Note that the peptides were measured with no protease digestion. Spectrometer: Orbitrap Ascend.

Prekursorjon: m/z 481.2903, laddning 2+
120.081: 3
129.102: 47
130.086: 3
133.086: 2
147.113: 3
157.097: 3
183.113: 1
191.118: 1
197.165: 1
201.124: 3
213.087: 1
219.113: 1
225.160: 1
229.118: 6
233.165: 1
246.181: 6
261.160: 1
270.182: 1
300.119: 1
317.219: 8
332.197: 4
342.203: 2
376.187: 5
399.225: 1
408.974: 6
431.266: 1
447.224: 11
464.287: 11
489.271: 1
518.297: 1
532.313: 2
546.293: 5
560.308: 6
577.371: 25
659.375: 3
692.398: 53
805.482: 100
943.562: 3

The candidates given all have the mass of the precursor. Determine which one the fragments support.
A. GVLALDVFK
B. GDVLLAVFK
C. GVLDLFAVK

Answer C: GVLDLFAVK.

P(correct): 99%
Fragment ions: 805.482 -> y7, 692.398 -> y6, 129.102 -> a2, 577.371 -> y5, 464.287 -> y4, 447.224 -> int. DLFA, 317.219 -> y3, 246.181 -> y2, 229.118 -> int. LD, 376.187 -> int. DLF, 332.197 -> int. LFA, 201.124 -> int. LD-CO, 147.113 -> y1, 120.081 -> imm(F), 157.097 -> b2, 130.086 -> y1-NH3, 342.203 -> int. LDL, 261.160 -> int. LF, 219.113 -> int. FA, 233.165 -> int. LF-CO, 431.266 -> int. LFAV, 489.271 -> int. LDLF, 191.118 -> int. FA-CO, 270.182 -> b3